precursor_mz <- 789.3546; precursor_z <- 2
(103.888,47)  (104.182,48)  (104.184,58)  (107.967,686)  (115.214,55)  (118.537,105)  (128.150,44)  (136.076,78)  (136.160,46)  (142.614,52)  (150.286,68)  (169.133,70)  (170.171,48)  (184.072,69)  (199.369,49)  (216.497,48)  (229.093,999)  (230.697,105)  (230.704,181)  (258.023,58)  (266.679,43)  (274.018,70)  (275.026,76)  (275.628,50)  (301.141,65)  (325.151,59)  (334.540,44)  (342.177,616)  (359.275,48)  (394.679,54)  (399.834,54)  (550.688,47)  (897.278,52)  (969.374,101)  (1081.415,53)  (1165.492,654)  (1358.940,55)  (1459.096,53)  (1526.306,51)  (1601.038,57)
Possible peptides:
1. NNLAPVGAC(cam)DDFER (0.90)
Chemical formula: C65H100N20O24S
Calculated mass: 1576.6940 Da
Error: +0.4 ppm
Intensity explained: 47%
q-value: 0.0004
Protein match: Arrestin domain-containing protein 3 (Arrdc3, Q7TPQ9)
Position in protein: 360-373
Species: Mus musculus
Measured neutral mass: 1576.695 Da
Order not shown by the fragments: P5-V6, G7-R14
Ions assigned: b2 at 229.093, b3-NH3 at 325.151, b3 at 342.177, y8 at 969.374, y10 at 1165.492

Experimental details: Sample: Mus musculus. Enzyme used for proteolysis: trypsin. The data come from Q Exactive HF. Charge deconvolution was applied to those fragments whose charge was readable.